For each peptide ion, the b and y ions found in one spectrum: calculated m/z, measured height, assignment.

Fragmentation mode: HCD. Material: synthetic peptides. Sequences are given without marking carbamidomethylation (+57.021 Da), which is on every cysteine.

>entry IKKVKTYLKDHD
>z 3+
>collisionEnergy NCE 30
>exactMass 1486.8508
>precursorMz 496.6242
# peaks
242.19 (12) [b2]
271.10 (2) [y2]
299.23 (4) [b5 2+]
370.28 (2) [b3]
395.69 (2) [y6 2+]
446.21 (5) [y7 2+]
469.35 (3) [b4]
510.26 (8) [y8 2+]
559.80 (11) [y9 2+]
623.84 (100) [y10 2+]
687.89 (60) [y11 2+]
891.42 (13) [y7]
1019.52 (8) [y8]
1118.58 (5) [y9]

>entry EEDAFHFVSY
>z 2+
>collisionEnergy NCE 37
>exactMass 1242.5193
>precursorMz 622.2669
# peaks
182.08 (100) [y1]
259.09 (5) [b2]
269.11 (59) [y2]
374.12 (2) [b3]
445.16 (4) [b4]
592.22 (3) [b5]
652.31 (5) [y5]
729.28 (21) [b6]
876.35 (11) [b7]
975.42 (2) [b8]
985.44 (2) [y8]

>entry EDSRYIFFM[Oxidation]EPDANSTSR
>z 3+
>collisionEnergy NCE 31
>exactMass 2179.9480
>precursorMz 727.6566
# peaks
175.12 (4) [y1]
262.15 (3) [y2]
363.20 (4) [y3]
424.20 (28) [y8 2+]
450.23 (9) [y4]
456.22 (3) [b7 2+]
488.21 (3) [b4]
529.75 (3) [b8 2+]
562.24 (1) [y10 2+]
564.27 (12) [y5]
603.27 (2) [b9 2+]
635.31 (32) [y6]
635.77 (4) [y11 2+]
651.27 (5) [b5]
750.34 (21) [y7]
764.36 (19) [b6]
847.39 (100) [y8]
911.43 (31) [b7]
976.43 (19) [y9]
1058.49 (21) [b8]
1123.47 (4) [y10]
1205.53 (4) [b9]
1334.57 (6) [b10]

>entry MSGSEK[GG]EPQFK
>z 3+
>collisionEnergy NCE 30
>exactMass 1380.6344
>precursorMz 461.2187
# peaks
147.11 (17) [y1]
219.08 (14) [b2]
260.15 (9) [y4 2+]
294.18 (30) [y2]
363.13 (2) [b4]
422.24 (6) [y3]
445.74 (7) [y6 2+]
492.18 (3) [b5]
510.26 (3) [y7 2+]
519.29 (100) [y4]
553.78 (13) [y8 2+]
582.29 (7) [y9 2+]
618.27 (3) [b10 2+]
625.80 (20) [y10 2+]
648.34 (27) [y5]
734.31 (2) [b6]
863.36 (2) [b7]
890.47 (14) [y6]
1019.52 (4) [y7]
1106.55 (1) [y8]

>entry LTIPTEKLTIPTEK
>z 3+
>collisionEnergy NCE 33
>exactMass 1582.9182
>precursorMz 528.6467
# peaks
147.11 (5) [y1]
215.14 (23) [b2]
237.63 (2) [y4 2+]
276.16 (5) [y2]
377.20 (3) [y3]
465.29 (2) [y8 2+]
474.26 (41) [y4]
529.81 (2) [y9 2+]
580.33 (9) [y10 2+]
587.34 (5) [y5]
628.86 (100) [y11 2+]
685.40 (19) [y12 2+]
688.39 (12) [y6]
735.92 (5) [y13 2+]
783.46 (11) [b7]
801.47 (11) [y7]
896.55 (2) [b8]
929.57 (5) [y8]
1058.61 (4) [y9]
1159.66 (4) [y10]
1256.71 (5) [y11]

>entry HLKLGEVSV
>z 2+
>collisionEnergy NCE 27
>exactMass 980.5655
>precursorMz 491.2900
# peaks
118.09 (16) [y1]
205.12 (100) [y2]
251.15 (42) [b2]
304.19 (9) [y3]
339.70 (11) [b6 2+]
379.25 (5) [b3]
389.23 (98) [b7 2+]
432.75 (91) [b8 2+]
492.33 (7) [b4]
549.35 (5) [b5]
603.33 (3) [y6]
678.39 (30) [b6]
731.43 (36) [y7]
777.46 (56) [b7]
844.51 (27) [y8]
864.49 (12) [b8]

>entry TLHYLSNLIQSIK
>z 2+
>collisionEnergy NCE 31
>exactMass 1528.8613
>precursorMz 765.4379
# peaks
147.11 (14) [y1]
215.14 (4) [b2]
260.20 (9) [y2]
347.23 (18) [y3]
352.20 (88) [b3]
415.21 (2) [b7 2+]
471.76 (5) [b8 2+]
475.29 (20) [y4]
515.26 (25) [b4]
528.30 (3) [b9 2+]
588.37 (11) [y5]
592.33 (3) [b10 2+]
628.35 (12) [b5]
635.84 (2) [b11 2+]
658.37 (100) [y11 2+]
701.46 (3) [y6]
714.91 (3) [y12 2+]
715.38 (5) [b6]
815.50 (9) [y7]
829.42 (5) [b7]
902.53 (40) [y8]
942.50 (18) [b8]
1015.61 (61) [y9]
1055.59 (12) [b9]
1178.68 (63) [y10]
1183.65 (4) [b10]
1270.68 (3) [b11]
1315.74 (8) [y11]

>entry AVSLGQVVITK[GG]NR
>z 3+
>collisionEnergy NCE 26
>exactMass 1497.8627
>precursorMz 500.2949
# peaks
171.11 (51) [b2]
175.12 (4) [y1]
258.14 (12) [b3]
289.16 (13) [y2]
316.68 (5) [y4 2+]
373.22 (9) [y5 2+]
422.75 (4) [y6 2+]
472.29 (5) [y7 2+]
531.30 (19) [y3]
536.32 (3) [y8 2+]
556.31 (13) [b6]
564.83 (36) [y9 2+]
621.37 (10) [y10 2+]
632.35 (71) [y4]
655.38 (11) [b7]
664.89 (100) [y11 2+]
745.43 (92) [y5]
754.45 (4) [b8]
844.50 (83) [y6]
943.57 (35) [y7]
1128.65 (8) [y9]

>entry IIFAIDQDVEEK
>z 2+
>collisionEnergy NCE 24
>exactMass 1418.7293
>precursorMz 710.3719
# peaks
147.11 (3) [y1]
227.18 (57) [b2]
276.16 (5) [y2]
374.24 (22) [b3]
405.20 (7) [y3]
445.28 (30) [b4]
488.24 (6) [y8 2+]
504.27 (4) [y4]
523.75 (1) [y9 2+]
558.36 (8) [b5]
597.29 (58) [y10 2+]
619.29 (6) [y5]
653.83 (6) [y11 2+]
673.39 (2) [b6]
747.35 (9) [y6]
862.38 (53) [y7]
916.48 (1) [b8]
975.46 (46) [y8]
1015.55 (2) [b9]
1046.50 (39) [y9]
1144.59 (1) [b10]
1193.57 (100) [y10]
1306.65 (4) [y11]

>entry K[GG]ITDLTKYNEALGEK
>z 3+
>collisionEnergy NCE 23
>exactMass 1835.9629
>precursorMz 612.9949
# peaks
147.11 (5) [y1]
333.18 (5) [y3]
356.23 (19) [b2]
446.26 (2) [y4]
457.28 (3) [b3]
457.77 (3) [b7 2+]
462.23 (3) [y8 2+]
517.30 (5) [y5]
526.27 (7) [y9 2+]
539.30 (6) [b8 2+]
572.30 (10) [b4]
576.80 (6) [y10 2+]
596.32 (2) [b9 2+]
633.34 (21) [y11 2+]
646.34 (4) [y6]
660.84 (3) [b10 2+]
685.39 (7) [b5]
690.85 (12) [y12 2+]
696.36 (4) [b11 2+]
741.38 (100) [y13 2+]
752.90 (3) [b12 2+]
760.38 (10) [y7]
786.44 (12) [b6]
797.92 (11) [y14 2+]
845.94 (5) [b14 2+]
914.53 (2) [b7]
923.45 (19) [y8]
1051.54 (2) [y9]

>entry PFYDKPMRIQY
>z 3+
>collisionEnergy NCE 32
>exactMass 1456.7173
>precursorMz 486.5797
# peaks
182.08 (13) [y1]
245.13 (22) [b2]
310.14 (2) [y2]
404.21 (13) [y6 2+]
408.19 (5) [b3]
468.26 (12) [y7 2+]
518.26 (3) [b8 2+]
523.22 (10) [b4]
525.77 (8) [y8 2+]
574.80 (1) [b9 2+]
579.32 (7) [y4]
607.31 (18) [y9 2+]
638.83 (3) [b10 2+]
651.31 (3) [b5]
680.84 (31) [y10 2+]
710.37 (18) [y5]
807.42 (100) [y6]
935.51 (9) [y7]
1050.54 (12) [y8]